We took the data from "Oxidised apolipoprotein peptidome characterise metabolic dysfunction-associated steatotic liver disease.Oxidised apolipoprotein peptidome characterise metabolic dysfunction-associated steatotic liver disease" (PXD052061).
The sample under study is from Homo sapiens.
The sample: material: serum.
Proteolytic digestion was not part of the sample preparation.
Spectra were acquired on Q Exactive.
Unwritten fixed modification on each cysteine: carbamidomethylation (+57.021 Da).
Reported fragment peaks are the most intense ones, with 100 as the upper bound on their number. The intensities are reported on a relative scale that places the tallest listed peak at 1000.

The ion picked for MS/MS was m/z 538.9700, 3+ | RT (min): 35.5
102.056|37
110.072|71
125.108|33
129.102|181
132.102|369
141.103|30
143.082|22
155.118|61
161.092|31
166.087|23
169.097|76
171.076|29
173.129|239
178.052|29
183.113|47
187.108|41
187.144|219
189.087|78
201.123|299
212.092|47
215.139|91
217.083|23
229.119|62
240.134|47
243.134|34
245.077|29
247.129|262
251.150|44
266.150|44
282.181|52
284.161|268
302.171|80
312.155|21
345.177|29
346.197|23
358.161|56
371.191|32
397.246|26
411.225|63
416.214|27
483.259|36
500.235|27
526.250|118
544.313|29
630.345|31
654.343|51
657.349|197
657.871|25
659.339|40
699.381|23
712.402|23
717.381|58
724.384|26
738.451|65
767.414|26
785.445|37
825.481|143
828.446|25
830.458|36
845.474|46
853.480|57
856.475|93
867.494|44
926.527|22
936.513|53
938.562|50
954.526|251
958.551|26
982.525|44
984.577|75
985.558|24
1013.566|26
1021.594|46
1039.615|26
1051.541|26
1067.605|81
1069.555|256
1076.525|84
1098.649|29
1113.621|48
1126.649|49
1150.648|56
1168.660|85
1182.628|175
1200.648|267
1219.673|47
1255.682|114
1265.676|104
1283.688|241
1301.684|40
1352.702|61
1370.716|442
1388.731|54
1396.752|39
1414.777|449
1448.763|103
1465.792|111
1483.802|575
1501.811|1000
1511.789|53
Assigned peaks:
y1	132.102
y2	247.129
y6	657.349
y7	785.445
y8	856.475
y9	984.577
y10	1113.621
y11	1200.648
y13	1414.777
y14	1501.811
b2	201.123
b3	302.171
b8	830.458
b9	958.551
b11	1126.649
b14	1483.802
y2-H2O	229.119
y3-H2O	358.161
y11-H2O	1182.628
y13-H2O	1396.752
y13-NH3++	699.381
b2-H2O	183.113
b3-H2O	284.161
b4-H2O	397.246
b14-H2O	1465.792
a2	173.129
a11	1098.649
int(PA-CO)	141.103
int(ST-CO)	161.092
int(PA)	169.097
int(ST-H2O)	171.076
int(TL-CO)	187.144
int(ST)	189.087
int(TL)	215.139
int(SE)	217.083
int(LE)	243.134
int(ED)	245.077
int(PAL)	282.181
int(SEK)	345.177
int(PALE)	411.225
int(SEKA)	416.214
int(PALED)	526.250
Imm-E	102.056
Suggested sequence: LSTLSEKAKPALEDL, probability 99%
PTMs: none | Mass error: +0.4 ppm | Bonds covered: 12 of 14 | Protein's organism: Homo sapiens